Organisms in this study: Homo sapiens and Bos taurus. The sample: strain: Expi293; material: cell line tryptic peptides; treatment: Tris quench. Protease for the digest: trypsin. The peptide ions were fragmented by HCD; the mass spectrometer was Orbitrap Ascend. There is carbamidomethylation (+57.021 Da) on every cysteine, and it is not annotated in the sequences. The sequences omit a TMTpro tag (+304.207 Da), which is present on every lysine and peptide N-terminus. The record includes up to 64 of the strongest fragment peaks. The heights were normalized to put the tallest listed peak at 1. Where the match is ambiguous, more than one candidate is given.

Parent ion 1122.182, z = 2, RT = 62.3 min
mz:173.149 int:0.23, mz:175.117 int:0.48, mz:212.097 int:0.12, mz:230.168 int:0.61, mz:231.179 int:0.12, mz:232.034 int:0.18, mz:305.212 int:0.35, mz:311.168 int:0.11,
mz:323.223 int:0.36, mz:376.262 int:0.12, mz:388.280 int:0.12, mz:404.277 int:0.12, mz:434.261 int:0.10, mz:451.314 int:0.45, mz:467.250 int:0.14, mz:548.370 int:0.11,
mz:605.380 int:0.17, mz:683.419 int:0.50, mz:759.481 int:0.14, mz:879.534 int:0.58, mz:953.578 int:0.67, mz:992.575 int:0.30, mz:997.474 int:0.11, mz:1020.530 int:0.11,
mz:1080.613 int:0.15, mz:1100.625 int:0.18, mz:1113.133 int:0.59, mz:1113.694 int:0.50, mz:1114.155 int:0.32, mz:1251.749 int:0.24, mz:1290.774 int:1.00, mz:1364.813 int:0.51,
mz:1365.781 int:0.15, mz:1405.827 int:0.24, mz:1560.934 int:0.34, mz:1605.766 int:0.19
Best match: TKDGQILPVPNVVVR, 90%
Molecular formula: C89[13C]14H177N23[15N]4O27; Monoisotopic mass: 2242.3658 Da; Matched intensity: 54%; Bond coverage: 6 of 14; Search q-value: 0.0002; Precursor neutral mass: 2242.349 Da; Stretches of unproven order: T1-K2, G4-I6, P8-V9, P10-V14
Explained peaks:
1290.774,y12
953.578,b3
879.534,y8
1364.813,b7
683.419,y6
1113.694,p-NH3^2
175.117,y1
305.212,whole tag
1560.934,b9
992.575,b4-H2O
1251.749,b6
1405.827,y13
311.168,int(VPN)